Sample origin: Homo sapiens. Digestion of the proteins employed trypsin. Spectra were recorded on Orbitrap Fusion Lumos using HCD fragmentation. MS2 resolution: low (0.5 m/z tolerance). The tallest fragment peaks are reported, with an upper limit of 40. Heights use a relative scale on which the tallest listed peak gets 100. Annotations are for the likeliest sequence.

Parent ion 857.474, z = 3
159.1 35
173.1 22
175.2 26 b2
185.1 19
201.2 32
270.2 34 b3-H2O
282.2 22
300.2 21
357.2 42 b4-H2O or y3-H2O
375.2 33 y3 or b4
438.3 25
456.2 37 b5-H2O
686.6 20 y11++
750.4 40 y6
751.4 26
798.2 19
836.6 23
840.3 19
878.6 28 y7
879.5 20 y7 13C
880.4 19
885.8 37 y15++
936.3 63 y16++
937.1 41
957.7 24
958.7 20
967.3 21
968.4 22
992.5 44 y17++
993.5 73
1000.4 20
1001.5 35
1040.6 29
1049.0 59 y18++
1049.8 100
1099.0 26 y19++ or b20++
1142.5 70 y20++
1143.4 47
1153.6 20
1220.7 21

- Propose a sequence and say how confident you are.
  SSISVILTVEAVEHQVKPMFVEK
Confidence: fairly high, 90%

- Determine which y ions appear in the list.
  y6, y7, y11, y15, y16, y17, y18 and y20.

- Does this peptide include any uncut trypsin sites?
  None were missed.